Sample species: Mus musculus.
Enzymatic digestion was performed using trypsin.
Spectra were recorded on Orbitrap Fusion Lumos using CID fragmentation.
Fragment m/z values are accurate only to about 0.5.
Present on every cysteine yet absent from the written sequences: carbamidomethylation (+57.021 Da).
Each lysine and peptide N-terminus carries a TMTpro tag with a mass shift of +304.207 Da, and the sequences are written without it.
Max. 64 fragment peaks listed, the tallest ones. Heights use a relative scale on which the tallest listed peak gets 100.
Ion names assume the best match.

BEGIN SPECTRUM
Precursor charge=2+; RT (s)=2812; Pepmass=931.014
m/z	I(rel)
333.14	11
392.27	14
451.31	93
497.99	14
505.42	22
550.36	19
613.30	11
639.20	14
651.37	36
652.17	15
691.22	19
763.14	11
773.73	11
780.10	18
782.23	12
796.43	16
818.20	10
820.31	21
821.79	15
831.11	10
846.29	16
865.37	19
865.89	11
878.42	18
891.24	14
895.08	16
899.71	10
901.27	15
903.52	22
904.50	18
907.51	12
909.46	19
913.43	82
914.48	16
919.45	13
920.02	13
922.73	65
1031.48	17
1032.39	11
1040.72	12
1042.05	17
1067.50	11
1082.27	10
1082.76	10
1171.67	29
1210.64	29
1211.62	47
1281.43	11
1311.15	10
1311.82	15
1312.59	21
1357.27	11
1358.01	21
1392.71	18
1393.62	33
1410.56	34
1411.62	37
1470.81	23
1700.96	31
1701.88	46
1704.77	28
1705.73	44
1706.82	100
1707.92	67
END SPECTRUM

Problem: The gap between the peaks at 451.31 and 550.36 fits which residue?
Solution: Between the peaks lies a gap of 99.05, matching valine (V), for which the residue mass is 99.07.

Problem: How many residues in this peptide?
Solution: 11 residues long.

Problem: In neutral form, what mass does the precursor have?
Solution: 1860.013 Da; that is (m/z − 1.00728) times 2.

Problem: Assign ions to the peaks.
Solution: 451.31 -> y(1), 550.36 -> y(2), 651.37 -> y(3), 392.27 -> b(1), 505.42 -> b(2), 691.22 -> b(4), 820.31 -> b(5), 1210.64 -> b(8), 1410.56 -> b(10), 909.46 -> y(5)-H2O, 1392.71 -> b(10)-H2O, 1393.62 -> b(10)-NH3, 652.17 -> y(3) M+1, 1411.62 -> b(10) M+1

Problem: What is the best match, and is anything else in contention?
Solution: SLGEENFETVK
Probability correct: 0.99

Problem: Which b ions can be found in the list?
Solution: b1, b2, b4, b5, b8 and b10.